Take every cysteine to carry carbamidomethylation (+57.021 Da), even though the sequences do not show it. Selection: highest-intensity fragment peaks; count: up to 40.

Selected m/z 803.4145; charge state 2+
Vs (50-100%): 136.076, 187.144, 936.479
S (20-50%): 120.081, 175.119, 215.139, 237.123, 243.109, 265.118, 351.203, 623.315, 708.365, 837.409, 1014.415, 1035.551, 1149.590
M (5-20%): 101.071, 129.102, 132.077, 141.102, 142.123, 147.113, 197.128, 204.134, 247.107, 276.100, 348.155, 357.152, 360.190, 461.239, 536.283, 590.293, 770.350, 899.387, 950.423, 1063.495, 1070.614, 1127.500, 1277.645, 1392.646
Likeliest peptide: TLNQNVVEAEYAVR
Estimated confidence: 0.99
Mods: none; Chemical formula: C69H112N20O24; Calculated mass: 1604.8158 Da; Share of listed intensity explained: 54%; Protein match: Aminotransferase class I/classII large domain-containing protein (D9Q98_005785, A0A9D4YWR5); Protein positions: 34-47; Organism: Chlorella vulgaris; Observed mass: 1604.814 Da; Residues whose order the peaks leave open: T1-L2, A9-V13
Peak labels: 101.071 = immonium Q | 136.076 = immonium Y | 175.119 = y1 | 187.144 = a2 | 197.128 = b2-H2O | 215.139 = b2 | 243.109 = internal NQ | 357.152 = internal NQN | 708.365 = y6 | 837.409 = y7 | 936.479 = y8 | 1035.551 = y9 | 1149.590 = y10 | 1277.645 = y11

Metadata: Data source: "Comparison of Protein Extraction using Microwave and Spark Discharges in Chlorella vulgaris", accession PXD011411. This sample is of Chlorella vulgaris origin. Peptides were produced with trypsin as the protease. Fragmentation was carried out by HCD, with Q Exactive as the instrument.